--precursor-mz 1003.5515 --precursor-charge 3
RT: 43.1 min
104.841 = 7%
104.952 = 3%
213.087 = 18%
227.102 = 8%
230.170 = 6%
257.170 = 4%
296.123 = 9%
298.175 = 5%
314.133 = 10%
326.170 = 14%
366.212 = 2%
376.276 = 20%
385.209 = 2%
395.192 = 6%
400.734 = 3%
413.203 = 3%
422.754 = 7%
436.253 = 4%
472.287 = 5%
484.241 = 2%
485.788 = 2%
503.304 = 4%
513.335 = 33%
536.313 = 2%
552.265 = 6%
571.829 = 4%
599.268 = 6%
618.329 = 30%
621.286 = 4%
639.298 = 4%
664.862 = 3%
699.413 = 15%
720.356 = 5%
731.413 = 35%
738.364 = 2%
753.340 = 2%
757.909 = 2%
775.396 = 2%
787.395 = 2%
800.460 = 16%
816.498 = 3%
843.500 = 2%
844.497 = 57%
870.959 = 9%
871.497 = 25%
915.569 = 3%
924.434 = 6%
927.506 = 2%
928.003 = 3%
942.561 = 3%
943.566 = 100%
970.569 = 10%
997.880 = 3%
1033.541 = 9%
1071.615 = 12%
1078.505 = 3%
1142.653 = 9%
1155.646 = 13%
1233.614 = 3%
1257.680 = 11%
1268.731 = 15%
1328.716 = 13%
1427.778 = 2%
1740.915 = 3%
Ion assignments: y1 376.276; y2 513.335; y2^2 257.170; y3 699.413; y4 800.460; y4^2 400.734; y5 871.497; y5^2 436.253; y6 970.569; y6^2 485.788; y7 1071.615; y7^2 536.313; y8 1142.653; y8^2 571.829; y9 1257.680; y10 1328.716; y10^2 664.862; y11 1427.778; y12^2 757.909; y14 1740.915; y14^2 870.959; y15^2 927.506; y17^2 1033.541; b3 503.304; b4 618.329; b5 731.413; b6 844.497; b7 943.566; b9 1155.646; b10 1268.731; a6 816.498; a7 915.569; precursor-17^3 997.880; int(PD) 213.087; int(PE) 227.102; int(PES-18) 296.123; int(PES) 314.133; int(PDL) 326.170; int(PESV) 413.203; int(PESVA) 484.241; int(PDLPE) 552.265; int(PESVAD) 599.268; int(PDLPES) 639.298; intact tag 230.170; y15^2+i 928.003
ID: [+229.1629]-SSVDILVPDLPESVADATVATWHK[+229.1629] - near certain, 99%
Modifications: a TMT 6/10/11-plex tag on the N-terminus and a TMT 6/10/11-plex tag on K24; Monoisotopic mass: 3007.6272 Da; Cleavages seen: 19 of 23; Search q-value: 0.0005; Precursor neutral mass: 3007.633 Da; Order not fixed by the main ion series: S1-V3, P8-D9, P11-E12

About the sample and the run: Proteins were proteolysed with trypsin. These are HCD spectra.